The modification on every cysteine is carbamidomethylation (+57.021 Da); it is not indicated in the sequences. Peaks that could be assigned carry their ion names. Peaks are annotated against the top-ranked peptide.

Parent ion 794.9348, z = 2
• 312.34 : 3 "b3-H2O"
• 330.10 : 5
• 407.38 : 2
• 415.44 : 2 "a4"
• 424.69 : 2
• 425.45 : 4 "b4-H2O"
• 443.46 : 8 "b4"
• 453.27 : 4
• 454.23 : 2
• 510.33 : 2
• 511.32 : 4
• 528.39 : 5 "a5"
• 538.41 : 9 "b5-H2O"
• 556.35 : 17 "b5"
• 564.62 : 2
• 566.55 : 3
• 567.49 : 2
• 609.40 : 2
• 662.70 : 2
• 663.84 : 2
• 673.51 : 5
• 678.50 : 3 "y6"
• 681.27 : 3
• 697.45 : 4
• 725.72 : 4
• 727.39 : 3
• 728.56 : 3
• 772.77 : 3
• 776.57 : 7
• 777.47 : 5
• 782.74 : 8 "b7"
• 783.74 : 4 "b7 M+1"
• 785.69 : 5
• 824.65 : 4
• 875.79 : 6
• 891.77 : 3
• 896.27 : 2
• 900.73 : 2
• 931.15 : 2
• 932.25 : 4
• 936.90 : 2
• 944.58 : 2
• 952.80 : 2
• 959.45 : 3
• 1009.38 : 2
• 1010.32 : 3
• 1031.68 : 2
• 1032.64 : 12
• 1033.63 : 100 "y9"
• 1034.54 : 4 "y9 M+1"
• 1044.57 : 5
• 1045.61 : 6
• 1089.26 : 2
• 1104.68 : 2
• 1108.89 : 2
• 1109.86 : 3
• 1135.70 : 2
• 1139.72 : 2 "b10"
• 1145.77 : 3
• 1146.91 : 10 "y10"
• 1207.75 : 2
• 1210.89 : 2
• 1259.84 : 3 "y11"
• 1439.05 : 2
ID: LSELLPEEVEAEVK[Label:2H(4)] 99%
Molecular formula: C70H113[2H]4N15O26
Monoisotopic mass: 1587.8545 Da
Cleavages seen: 6 of 13
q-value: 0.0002
Protein match: Nucleolar protein 58 (NOP58, Q9Y2X3)
Location: 222-235
Observed mass: 1587.855 Da

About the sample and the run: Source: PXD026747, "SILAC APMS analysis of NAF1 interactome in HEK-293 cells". The sample was obtained from Homo sapiens. Recorded for this sample: strain: Flp-In T-REx 293; material: cells; time: 3 h induction. For digestion, trypsin was used. The spectra were recorded on LTQ Orbitrap Elite. Fragment tolerance: 0.5 m/z.